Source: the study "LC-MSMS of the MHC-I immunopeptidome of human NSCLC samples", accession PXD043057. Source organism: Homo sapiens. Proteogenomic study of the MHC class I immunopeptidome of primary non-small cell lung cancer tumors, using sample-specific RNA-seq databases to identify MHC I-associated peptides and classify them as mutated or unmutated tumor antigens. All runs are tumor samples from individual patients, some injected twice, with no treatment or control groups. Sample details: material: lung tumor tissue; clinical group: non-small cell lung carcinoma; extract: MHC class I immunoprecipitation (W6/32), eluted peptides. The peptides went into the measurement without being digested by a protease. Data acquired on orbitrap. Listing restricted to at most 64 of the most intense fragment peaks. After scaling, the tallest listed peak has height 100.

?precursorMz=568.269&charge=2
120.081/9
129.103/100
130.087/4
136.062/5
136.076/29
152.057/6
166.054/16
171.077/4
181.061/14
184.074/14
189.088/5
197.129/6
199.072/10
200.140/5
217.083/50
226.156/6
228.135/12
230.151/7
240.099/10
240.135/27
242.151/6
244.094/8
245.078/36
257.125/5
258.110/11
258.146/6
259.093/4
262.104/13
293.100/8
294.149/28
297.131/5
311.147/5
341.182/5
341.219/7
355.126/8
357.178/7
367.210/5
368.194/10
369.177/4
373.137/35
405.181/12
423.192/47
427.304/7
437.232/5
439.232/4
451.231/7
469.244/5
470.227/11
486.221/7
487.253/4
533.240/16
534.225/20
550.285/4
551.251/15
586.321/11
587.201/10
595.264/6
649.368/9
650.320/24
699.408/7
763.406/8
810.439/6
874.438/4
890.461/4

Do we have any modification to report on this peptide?
Yes. Modification list: oxidation on M9.

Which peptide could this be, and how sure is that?
* DEQLVQEKM(ox), 99%

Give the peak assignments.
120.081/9 unassigned
129.103/100 unassigned
130.087/4 unassigned
136.062/5 unassigned
136.076/29 unassigned
152.057/6 unassigned
166.054/16 y1
171.077/4 unassigned
181.061/14 unassigned
184.074/14 unassigned
189.088/5 unassigned
197.129/6 unassigned
199.072/10 unassigned
200.140/5 int. VQ-CO
217.083/50 a2
226.156/6 unassigned
228.135/12 int. VQ
230.151/7 y2-CH4SO
240.099/10 int. EQ-H2O
240.135/27 int. EK-H2O
242.151/6 int. QL
244.094/8 unassigned
245.078/36 b2
257.125/5 unassigned
258.110/11 int. EQ
258.146/6 int. EK
259.093/4 unassigned
262.104/13 unassigned
293.100/8 unassigned
294.149/28 y2
297.131/5 unassigned
311.147/5 unassigned
341.182/5 unassigned
341.219/7 int. QLV
355.126/8 b3-H2O
357.178/7 int. VQE
367.210/5 unassigned
368.194/10 unassigned
369.177/4 unassigned
373.137/35 b3
405.181/12 y3-H2O
423.192/47 y3
427.304/7 unassigned
437.232/5 y7-H2O++
439.232/4 unassigned
451.231/7 unassigned
469.244/5 unassigned
470.227/11 unassigned
486.221/7 b4
487.253/4 y4-CH4SO
533.240/16 y4-H2O
534.225/20 y4-NH3
550.285/4 unassigned
551.251/15 y4
586.321/11 y5-CH4SO
587.201/10 unassigned
595.264/6 unassigned
649.368/9 unassigned
650.320/24 y5
699.408/7 y6-CH4SO
763.406/8 y6
810.439/6 unassigned
874.438/4 y7-NH3
890.461/4 unassigned

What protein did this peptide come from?
NFX1-type zinc finger-containing protein 1 (ZNFX1, Q9P2E3), residues 1805 to 1813.

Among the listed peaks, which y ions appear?
y1, y2, y3, y4, y5 and y6.

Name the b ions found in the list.
b2, b3 and b4.